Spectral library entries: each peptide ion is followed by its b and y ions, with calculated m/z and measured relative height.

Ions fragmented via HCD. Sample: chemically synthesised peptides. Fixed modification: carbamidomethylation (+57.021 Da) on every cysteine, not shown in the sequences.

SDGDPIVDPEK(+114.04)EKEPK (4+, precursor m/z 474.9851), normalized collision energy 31
```
147.113 = 3 "y1"
187.108 = 3 "y3 2+"
203.066 = 7 "b2"
244.166 = 26 "y2"
260.088 = 2 "b3"
366.865 = 4 "y8 3+"
373.208 = 2 "y3"
375.115 = 14 "b4"
436.745 = 1 "y6 2+"
472.167 = 26 "b5"
508.275 = 3 "y12 3+"
549.793 = 100 "y8 2+"
585.251 = 22 "b6"
607.307 = 29 "y9 2+"
630.346 = 4 "y5"
656.841 = 31 "y10 2+"
684.320 = 1 "b7"
761.909 = 2 "y12 2+"
872.484 = 4 "y6"
1001.526 = 2 "y7"
1098.579 = 4 "y8"
```

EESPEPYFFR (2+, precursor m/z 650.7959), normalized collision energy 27
```
175.119 = 4 "y1"
259.092 = 14 "b2"
322.187 = 10 "y2"
346.124 = 5 "b3"
365.190 = 12 "y5 2+"
469.256 = 11 "y3"
478.237 = 36 "y7 2+"
521.753 = 21 "y8 2+"
632.319 = 6 "y4"
729.372 = 100 "y5"
858.414 = 10 "y6"
955.467 = 44 "y7"
1042.499 = 22 "y8"
```

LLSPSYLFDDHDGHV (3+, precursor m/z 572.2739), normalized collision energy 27
```
118.086 = 3 "y1"
227.175 = 42 "b2"
255.145 = 2 "y2"
282.630 = 2 "y5 2+"
312.167 = 4 "y3"
314.207 = 13 "b3"
340.143 = 3 "y6 2+"
427.194 = 5 "y4"
471.191 = 4 "y8 2+"
527.733 = 6 "y9 2+"
564.253 = 5 "y5"
609.265 = 9 "y10 2+"
652.781 = 19 "y11 2+"
679.279 = 4 "y6"
701.307 = 65 "y12 2+"
744.823 = 100 "y13 2+"
794.306 = 11 "y7"
801.365 = 7 "y14 2+"
941.375 = 22 "y8"
1054.459 = 11 "y9"
1217.522 = 4 "y10"
1304.554 = 5 "y11"
```

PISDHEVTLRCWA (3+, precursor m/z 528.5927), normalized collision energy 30
```
211.144 = 14 "b2"
275.635 = 36 "b5 2+"
276.134 = 10 "y2"
340.156 = 91 "b6 2+"
389.690 = 23 "b7 2+"
413.203 = 10 "b4"
550.262 = 26 "b5"
586.287 = 26 "y9 2+"
592.266 = 11 "y4"
654.822 = 9 "b11 2+"
679.305 = 21 "b6"
687.317 = 75 "y11 2+"
705.350 = 22 "y5"
743.859 = 63 "y12 2+"
806.398 = 100 "y6"
905.466 = 43 "y7"
1034.509 = 17 "y8"
```

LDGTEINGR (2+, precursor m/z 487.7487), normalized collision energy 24
```
175.119 = 1 "y1"
229.118 = 35 "b2"
232.140 = 4 "y2"
286.140 = 9 "b3"
345.182 = 4 "y6 2+"
346.183 = 18 "y3"
373.693 = 2 "y7 2+"
387.187 = 9 "b4"
459.267 = 29 "y4"
516.230 = 3 "b5"
588.310 = 37 "y5"
689.358 = 47 "y6"
746.379 = 100 "y7"
861.406 = 1 "y8"
```

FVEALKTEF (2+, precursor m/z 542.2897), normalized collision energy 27
```
166.086 = 23 "y1"
247.144 = 70 "b2"
376.187 = 13 "b3"
396.177 = 3 "y3"
419.221 = 2 "y7 2+"
447.224 = 8 "b4"
459.750 = 2 "b8 2+"
468.755 = 4 "y8 2+"
524.271 = 25 "y4"
560.308 = 3 "b5"
637.356 = 20 "y5"
708.393 = 31 "y6"
789.451 = 3 "b7"
837.435 = 100 "y7"
918.493 = 7 "b8"
936.504 = 8 "y8"
```

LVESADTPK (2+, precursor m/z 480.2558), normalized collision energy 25
```
213.160 = 43 "b2"
244.166 = 6 "y2"
342.202 = 4 "b3"
345.213 = 4 "y3"
423.714 = 4 "y8 2+"
460.240 = 2 "y4"
531.277 = 4 "y5"
618.309 = 19 "y6"
747.352 = 100 "y7"
846.420 = 10 "y8"
```

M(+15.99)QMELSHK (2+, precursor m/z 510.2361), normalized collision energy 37
```
147.113 = 46 "y1"
276.101 = 61 "b2"
284.172 = 78 "y2"
371.204 = 67 "y3"
407.142 = 26 "b3"
484.288 = 42 "y4"
536.184 = 9 "b4"
613.330 = 65 "y5"
736.300 = 8 "b6"
744.371 = 100 "y6"
872.429 = 14 "y7"
```